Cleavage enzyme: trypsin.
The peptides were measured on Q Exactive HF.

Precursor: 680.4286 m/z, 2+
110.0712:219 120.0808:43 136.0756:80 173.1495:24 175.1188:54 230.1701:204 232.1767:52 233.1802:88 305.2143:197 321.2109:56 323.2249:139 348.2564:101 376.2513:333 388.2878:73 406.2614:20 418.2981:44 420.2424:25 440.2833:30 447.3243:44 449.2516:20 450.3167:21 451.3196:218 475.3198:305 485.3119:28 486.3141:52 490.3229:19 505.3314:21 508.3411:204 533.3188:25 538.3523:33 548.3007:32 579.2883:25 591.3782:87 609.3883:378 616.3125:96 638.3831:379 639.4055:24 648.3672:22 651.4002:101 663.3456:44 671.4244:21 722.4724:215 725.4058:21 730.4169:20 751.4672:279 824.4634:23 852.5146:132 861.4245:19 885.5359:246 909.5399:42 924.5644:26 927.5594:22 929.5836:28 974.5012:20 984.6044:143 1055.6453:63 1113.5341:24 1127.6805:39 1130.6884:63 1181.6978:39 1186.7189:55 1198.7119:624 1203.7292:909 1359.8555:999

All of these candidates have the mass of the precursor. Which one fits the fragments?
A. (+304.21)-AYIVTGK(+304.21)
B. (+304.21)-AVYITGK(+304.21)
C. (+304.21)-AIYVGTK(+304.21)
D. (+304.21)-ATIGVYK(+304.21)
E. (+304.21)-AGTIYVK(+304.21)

B; (+304.21)-AVYITGK(+304.21). Matching b and y ions: 8 for A, 12 for B, 6 for C, 4 for D and 4 for E.

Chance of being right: 0.99
Assignments: 451.3196 y1; 508.3411 y2; 609.3883 y3; 722.4724 y4; 885.5359 y5; 984.6044 y6; 376.2513 b1; 475.3198 b2; 638.3831 b3; 751.4672 b4; 852.5146 b5; 909.5399 b6; 591.3782 y3-H2O; 348.2564 a1; 447.3243 a2; 671.4244 p-H2O++; 1359.8555 p; 136.0756 imm. Y; 305.2143 cleaved tag